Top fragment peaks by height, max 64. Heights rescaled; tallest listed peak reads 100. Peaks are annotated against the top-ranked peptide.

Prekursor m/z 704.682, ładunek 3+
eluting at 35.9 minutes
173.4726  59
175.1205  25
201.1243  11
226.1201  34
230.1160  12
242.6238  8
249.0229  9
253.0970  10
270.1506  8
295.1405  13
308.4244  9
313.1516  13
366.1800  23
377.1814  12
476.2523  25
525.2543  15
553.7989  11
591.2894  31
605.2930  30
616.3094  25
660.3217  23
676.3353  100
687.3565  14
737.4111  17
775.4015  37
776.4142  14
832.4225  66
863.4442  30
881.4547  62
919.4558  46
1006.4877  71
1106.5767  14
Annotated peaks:
y1	175.1205
y3	377.1814
y4	476.2523
y5	605.2930
y6	676.3353
y7	775.4015
y8	832.4225
y9	919.4558
y10	1006.4877
y12(2+)	616.3094
b2	230.1160
b9	881.4547
b11	1106.5767
b3-H2O	313.1516
b8-H2O	776.4142
b9-H2O	863.4442
b14-H2O(2+)	660.3217
int. PQ	226.1201
First choice: TQTGHVLGSPQSSGVAEVSDR
Confidence in the match: 0.99
Alternatives: n/a
Mods: none | Matched intensity: 73% | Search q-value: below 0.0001 | Order taken from the database: T1-Q2, T3-S9, P10-Q11, S19-D20

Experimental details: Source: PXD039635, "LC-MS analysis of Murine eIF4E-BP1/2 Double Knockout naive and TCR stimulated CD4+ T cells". Taxonomy: Mus musculus. Experimental condition: material: CD4+ T cells. Cleaved with trypsin. Recorded on Orbitrap Fusion.